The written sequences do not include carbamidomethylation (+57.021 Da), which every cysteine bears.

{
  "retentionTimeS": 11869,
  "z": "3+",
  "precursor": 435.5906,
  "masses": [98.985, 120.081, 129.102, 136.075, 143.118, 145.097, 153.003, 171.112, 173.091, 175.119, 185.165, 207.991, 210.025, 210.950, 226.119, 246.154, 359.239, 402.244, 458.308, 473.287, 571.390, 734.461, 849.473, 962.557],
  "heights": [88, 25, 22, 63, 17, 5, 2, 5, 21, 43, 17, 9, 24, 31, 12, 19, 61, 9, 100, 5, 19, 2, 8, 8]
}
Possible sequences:
1) ATAVIDYLVLAR (0.99)
Calculated mass: 1303.7500 Da | Share of listed intensity explained: 62% | Cleavages seen: 9 of 11 | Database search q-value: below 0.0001 | Taxon: Pseudomonas putida | Measured neutral mass: 1303.750 Da | Order taken from the database: A1-T2, A3-V4
Ions assigned:
136.075 → imm(Y)
143.118 → internal AV-CO
145.097 → a2
171.112 → internal AV
173.091 → b2
175.119 → y1
226.119 → b3-H2O
246.154 → y2
359.239 → y3
458.308 → y4
571.390 → y5
734.461 → y6
849.473 → y7
962.557 → y8

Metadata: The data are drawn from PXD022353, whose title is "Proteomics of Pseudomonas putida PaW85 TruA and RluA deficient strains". Taxon: Pseudomonas putida KT2440. The proteins had been digested by trypsin. The mass spectrometer used for acquisition was LTQ Orbitrap XL.